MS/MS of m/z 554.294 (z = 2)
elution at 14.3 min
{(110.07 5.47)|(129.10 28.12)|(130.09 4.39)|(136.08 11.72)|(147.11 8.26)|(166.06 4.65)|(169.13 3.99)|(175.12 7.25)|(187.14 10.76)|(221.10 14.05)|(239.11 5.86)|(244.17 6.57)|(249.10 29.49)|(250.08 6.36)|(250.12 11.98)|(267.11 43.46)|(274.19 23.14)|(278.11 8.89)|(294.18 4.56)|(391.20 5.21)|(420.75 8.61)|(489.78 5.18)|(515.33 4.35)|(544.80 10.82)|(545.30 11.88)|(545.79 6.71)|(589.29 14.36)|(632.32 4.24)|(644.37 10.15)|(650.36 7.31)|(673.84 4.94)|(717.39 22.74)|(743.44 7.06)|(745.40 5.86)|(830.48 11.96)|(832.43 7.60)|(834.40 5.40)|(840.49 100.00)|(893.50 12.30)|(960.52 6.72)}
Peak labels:
mz,ion
175.12,y(1) +R
274.19,y(2) +V
589.29,y(5) +AED
717.39,y(6) +K
830.48,y(7) +L
278.11,b(2) +NY
391.20,b(3) +L
834.40,b(7)
250.12,a(2)
136.08,Y immonium
Proposed peptides:
#1 NYLKAEDVR	secure, 99%
PTMs: none; Molecular formula: C48H78N14O16; Share of listed intensity explained: 24%; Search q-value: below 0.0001; Protein: Signal peptidase I (Celly_0251, F0RH48)
Further peaks fit a co-eluting peptide: EHPVEIVGAR, charge 2, m/z 553.80; its peaks: b(2) 267.11, y(5) 515.33, y(6) 644.37, y(7) 743.44, y(8) 840.49

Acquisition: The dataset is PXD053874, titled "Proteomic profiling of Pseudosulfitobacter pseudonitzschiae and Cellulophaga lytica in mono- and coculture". The study's record names Cellulophaga lytica and Pseudosulfitobacter pseudonitzschiae. The sample: material: cells from agar colonies; medium: RMAR agar (1.2% agar). The digest was prepared with trypsin. Data were collected with HCD fragmentation on Orbitrap Exploris 480.